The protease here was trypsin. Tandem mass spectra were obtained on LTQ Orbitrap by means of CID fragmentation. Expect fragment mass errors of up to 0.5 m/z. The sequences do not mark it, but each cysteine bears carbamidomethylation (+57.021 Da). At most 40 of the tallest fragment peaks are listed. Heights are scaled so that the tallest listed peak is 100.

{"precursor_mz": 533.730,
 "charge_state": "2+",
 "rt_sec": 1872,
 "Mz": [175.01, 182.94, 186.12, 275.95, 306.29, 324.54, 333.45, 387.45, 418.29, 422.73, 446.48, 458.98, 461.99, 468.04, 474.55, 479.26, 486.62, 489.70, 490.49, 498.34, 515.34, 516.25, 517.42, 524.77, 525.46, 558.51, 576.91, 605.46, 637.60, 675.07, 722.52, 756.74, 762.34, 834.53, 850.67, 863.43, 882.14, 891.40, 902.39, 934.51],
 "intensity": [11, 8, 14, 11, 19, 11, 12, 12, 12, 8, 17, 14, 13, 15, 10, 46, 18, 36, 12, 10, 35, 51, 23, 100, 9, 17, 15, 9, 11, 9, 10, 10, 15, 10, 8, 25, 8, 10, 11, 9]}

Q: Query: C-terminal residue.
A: That is leucine or isoleucine (L/I).

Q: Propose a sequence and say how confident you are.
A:
1. NAFEDPCTL: 0.98

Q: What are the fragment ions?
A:
mz,ion
186.12,b2
524.77,prec-H2O^2
605.46,y5
863.43,y7-H2O
934.51,y8-H2O

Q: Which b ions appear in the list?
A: b2.

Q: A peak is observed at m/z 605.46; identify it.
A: Peak m/z 605.46 -> y5: the last 5 residues (DPCTL), charge 1+.